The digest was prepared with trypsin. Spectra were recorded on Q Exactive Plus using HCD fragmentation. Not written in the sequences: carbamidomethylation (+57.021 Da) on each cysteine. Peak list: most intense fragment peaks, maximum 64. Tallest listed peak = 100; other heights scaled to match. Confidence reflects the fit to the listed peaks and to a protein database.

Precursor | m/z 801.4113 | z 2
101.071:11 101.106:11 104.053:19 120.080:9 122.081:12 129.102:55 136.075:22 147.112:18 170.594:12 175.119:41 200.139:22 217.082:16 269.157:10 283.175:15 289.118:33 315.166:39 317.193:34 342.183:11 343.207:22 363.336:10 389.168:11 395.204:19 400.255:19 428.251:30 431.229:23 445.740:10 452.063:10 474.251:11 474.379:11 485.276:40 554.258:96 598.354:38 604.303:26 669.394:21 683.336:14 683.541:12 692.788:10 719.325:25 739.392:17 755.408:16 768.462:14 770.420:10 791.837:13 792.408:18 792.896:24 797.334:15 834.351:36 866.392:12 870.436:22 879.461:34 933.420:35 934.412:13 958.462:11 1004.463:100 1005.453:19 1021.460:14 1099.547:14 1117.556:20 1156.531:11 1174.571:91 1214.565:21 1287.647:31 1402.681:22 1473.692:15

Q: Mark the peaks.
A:
y1 +R 175.119
y3 +AA 317.193
y6 +ATD 604.303
y7 +D 719.325
y8 +D 834.351
y9 +V 933.420
y10 +A 1004.463
y11 +I 1117.556
y12 +G 1174.571
y13 +I 1287.647
y14 +D 1402.681
b2 +KA 200.139
b3 +D 315.166
b4 +I 428.251
b5 +G 485.276
b6 +I 598.354
b7 +A 669.394
b8 +V 768.462
y11-18 1099.547
a1 101.106
a4 400.255
precursor-18^2+ 792.408
precursor-17^2+ 792.896
internal TD 217.082

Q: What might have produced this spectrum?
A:
#1 KADIGIAVDDATDAAR	0.99

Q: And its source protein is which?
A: Plasma membrane ATPase (Mp_3g12390, A0AAF6B024), residues 602 to 617; number of other genes with the same peptide: 5.